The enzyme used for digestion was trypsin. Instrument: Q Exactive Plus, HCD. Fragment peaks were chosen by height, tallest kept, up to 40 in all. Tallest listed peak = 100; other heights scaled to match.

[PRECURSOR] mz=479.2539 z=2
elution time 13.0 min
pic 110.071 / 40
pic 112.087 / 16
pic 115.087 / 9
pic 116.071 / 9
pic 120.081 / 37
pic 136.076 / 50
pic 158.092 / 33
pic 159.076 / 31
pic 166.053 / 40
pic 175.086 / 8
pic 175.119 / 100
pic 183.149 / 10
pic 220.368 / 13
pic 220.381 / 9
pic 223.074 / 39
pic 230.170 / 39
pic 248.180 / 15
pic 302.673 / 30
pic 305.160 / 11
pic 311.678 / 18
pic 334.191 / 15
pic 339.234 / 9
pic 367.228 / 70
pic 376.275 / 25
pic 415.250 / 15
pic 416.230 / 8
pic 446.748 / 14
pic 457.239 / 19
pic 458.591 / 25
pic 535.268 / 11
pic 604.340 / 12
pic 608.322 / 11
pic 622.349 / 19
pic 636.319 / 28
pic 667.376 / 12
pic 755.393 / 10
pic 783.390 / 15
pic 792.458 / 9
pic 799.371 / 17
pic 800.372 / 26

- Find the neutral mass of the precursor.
  956.493 Da; that is (m/z − 1.00728) times 2.

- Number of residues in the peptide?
  7 residues in total.

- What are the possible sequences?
  (tmt)-HPGTLGM(ox) (95%)

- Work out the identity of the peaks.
  166.053 y1, 223.074 y2, 367.228 b1, 622.349 b4, 311.678 b4^2+, 792.458 b6, 159.076 y2-CH4SO, 604.340 b4-H2O, 302.673 b4-H2O^2+, 339.234 a1, 110.071 Imm-H, 230.170 tag ion

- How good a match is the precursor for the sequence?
  Calculated m/z 479.2549 implies an error of -2.1 ppm.

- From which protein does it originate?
  VCBS repeat-containing protein (E8L03_15220, A0ABX6NKH0), residues 534 to 540; the same sequence is also encoded elsewhere (other genes: 1).

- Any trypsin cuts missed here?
  No.